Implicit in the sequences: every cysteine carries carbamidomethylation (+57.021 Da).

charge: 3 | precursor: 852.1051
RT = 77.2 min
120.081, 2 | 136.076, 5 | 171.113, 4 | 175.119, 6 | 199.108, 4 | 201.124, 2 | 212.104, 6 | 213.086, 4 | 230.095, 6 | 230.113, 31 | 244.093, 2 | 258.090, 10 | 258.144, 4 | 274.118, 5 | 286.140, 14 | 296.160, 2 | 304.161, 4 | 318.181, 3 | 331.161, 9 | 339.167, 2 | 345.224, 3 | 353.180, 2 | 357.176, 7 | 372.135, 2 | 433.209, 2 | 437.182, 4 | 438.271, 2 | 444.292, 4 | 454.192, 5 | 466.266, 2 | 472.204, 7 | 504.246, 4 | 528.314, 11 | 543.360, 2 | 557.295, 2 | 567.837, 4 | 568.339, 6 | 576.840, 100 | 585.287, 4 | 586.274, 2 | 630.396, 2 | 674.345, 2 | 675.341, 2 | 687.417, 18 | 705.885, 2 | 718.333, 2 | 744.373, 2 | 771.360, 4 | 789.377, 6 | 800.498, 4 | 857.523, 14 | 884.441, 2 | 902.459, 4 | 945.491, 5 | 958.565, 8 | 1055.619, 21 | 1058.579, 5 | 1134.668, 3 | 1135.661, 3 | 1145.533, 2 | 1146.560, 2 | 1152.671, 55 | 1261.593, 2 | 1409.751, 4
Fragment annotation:
y1	175.119
y3	345.224
y4	444.292
y5	543.360
y6	630.396
y7	687.417
y8	800.498
y9	857.523
y10	958.565
y11	1055.619
y11++	528.314
y12	1152.671
y12++	576.840
y14	1409.751
b3	286.140
b4	357.176
b5	472.204
b6	585.287
b8	789.377
b9	902.459
y12-H2O	1134.668
y12-H2O++	567.837
b4-H2O	339.167
b5-H2O	454.192
b8-H2O	771.360
a3	258.144
a6	557.295
internal GI	171.113
internal PT	199.108
internal NP	212.104
internal PC-CO	230.095
internal EN	244.093
internal PC	258.090
internal PPT	296.160
internal LGF	318.181
internal PPTG	353.180
internal NPC	372.135
internal DLGF	433.209
internal PPTGL	466.266
internal FIEN	504.246
immonium F	120.081
y12-H2O++ M+1	568.339
y12-H2O M+1	1135.661
Peptide: DGIADLGFIENPCPPTGLGSVVVAR
Assignment confidence: 0.99
Theoretical neutral mass: 2553.2897 Da | Share of listed intensity explained: 80% | Bond coverage: 18 of 24 | Organism: Mycobacterium tuberculosis

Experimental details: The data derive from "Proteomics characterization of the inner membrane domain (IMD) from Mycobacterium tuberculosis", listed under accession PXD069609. Source species: Mycobacterium tuberculosis TBR27. The sample: material: inner membrane domain fraction; medium: Middlebrook 7H9 with OADC. For digestion, trypsin was used. Instrument of acquisition: Q Exactive.